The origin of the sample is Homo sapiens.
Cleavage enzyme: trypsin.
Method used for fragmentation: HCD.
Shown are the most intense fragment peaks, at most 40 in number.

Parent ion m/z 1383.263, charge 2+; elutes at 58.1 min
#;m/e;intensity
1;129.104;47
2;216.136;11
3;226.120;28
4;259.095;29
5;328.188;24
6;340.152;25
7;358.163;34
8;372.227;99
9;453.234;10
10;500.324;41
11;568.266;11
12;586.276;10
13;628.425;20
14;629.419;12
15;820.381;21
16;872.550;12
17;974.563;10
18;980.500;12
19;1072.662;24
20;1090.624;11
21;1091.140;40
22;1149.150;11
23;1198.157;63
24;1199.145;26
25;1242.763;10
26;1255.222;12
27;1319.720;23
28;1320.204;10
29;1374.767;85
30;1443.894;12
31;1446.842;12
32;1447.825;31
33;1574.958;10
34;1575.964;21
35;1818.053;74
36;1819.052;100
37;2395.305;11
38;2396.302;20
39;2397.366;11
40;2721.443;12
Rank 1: EEVIDFSKPFMSLGISIMIKKPQK (fairly high, 90%)
PTMs: none
Molecular formula: C127H209N29O35S2
Theoretical neutral mass: 2764.4907 Da
Matched intensity: 67%
Measured neutral mass: 2764.511 Da
Residues the ladder does not order: I4-D5, F6-S7, P9-L13, G14-I15, S16-I17, M18-I19, P22-K24
Peak assignments: 129.104 (y1-H2O), 216.136 (int. SK), 226.120 (int. PQ), 259.095 (b2), 328.188 (int. VID), 340.152 (b3-H2O), 358.163 (b3), 372.227 (y3), 453.234 (b4-H2O), 500.324 (y4), 568.266 (b5-H2O), 586.276 (b5), 628.425 (y5), 820.381 (b7), 872.550 (y7), 1072.662 (y9), 1090.624 (y19++), 1242.763 (y11), 1374.767 (parent-NH3++), 1818.053 (y16), 1819.052 (y16 M+1)